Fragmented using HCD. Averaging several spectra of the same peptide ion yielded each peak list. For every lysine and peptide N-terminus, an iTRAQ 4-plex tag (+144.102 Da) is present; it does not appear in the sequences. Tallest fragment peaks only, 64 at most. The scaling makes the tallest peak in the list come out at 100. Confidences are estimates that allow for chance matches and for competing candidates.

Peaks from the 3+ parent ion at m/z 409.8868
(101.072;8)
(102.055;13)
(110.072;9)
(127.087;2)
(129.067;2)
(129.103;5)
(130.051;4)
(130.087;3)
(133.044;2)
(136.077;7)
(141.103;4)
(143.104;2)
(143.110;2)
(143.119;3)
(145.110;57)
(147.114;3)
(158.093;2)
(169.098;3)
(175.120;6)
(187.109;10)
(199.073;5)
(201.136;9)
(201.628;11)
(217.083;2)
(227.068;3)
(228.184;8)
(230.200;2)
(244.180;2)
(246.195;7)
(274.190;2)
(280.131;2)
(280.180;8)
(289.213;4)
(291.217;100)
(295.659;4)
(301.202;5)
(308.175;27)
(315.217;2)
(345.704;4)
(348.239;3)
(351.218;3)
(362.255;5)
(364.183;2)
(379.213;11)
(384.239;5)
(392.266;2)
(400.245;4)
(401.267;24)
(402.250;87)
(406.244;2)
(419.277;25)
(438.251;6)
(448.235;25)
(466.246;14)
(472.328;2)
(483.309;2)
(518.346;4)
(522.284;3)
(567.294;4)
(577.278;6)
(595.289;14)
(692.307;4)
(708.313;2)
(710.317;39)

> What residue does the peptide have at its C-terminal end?
Lysine (K).

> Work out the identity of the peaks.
{"291.217": "y1 +K", "419.277": "y2 +Q", "518.346": "y3 +V", "308.175": "b1 +Y", "379.213": "b2 +A", "466.246": "b3 +S", "595.289": "b4 +E", "710.317": "b5 +D", "274.190": "y1-NH3", "401.267": "y2-H2O", "402.250": "y2-NH3", "201.628": "y2-NH3++", "448.235": "b3-H2O", "577.278": "b4-H2O", "692.307": "b5-H2O", "280.180": "a1", "351.218": "a2", "438.251": "a3", "567.294": "a4", "199.073": "int(SE-H2O)", "217.083": "int(SE)", "101.072": "imm(Q)", "102.055": "imm(E)", "136.077": "imm(Y)", "145.110": "whole tag"}

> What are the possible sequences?
YASEDVQK
Probability correct: 99%

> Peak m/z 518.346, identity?
m/z 518.346 is due to y3, that is, the last 3 residues (VQK), charge 1+.

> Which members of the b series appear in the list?
b1, b2, b3, b4 and b5.

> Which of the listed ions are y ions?
y1, y2 and y3.